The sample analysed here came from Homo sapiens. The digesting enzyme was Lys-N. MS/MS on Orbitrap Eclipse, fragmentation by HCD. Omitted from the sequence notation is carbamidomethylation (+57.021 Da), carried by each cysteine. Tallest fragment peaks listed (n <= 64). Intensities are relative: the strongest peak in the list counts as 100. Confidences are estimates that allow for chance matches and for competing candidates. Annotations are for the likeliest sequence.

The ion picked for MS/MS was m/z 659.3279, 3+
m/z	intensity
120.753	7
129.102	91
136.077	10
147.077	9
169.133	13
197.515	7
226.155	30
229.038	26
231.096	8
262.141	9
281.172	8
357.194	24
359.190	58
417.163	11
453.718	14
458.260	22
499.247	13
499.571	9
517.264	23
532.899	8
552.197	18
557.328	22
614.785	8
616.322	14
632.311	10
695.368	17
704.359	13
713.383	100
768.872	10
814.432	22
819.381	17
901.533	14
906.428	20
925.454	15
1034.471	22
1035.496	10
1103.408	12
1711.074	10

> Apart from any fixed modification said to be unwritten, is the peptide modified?
Yes, list oxidation on M6 and deamidation on N7.

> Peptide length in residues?
A total of 18 residues.

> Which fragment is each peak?
262.14 y2 +KD
517.26 y5 +GTP
616.32 y6 +V
713.38 y7 +P
357.19 y7++
814.43 y8 +T
359.19 b3 +KTE
458.26 b4 +V
557.33 b5 +V
704.36 b6 +M[Oxidation]
819.38 b7 +N[Deamidated]
906.43 b8 +S
453.72 b8++
1034.47 b9 +Q
499.25 y5-H2O
695.37 y7-H2O
925.45 y9-NH3
226.16 int(PK)
231.10 int(TE)

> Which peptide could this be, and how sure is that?
KTEVVM[Oxidation]N[Deamidated]SQQTPVGTPKD, 0.98

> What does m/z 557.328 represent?
The peak at m/z 557.328 is the ion b5, which here means the first 5 residues (KTEVV), charge 1+.

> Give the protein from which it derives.
Paralemmin-1 (PALM, O75781), residues 131 to 148.

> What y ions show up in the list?
y2, y5, y6, y7 and y8.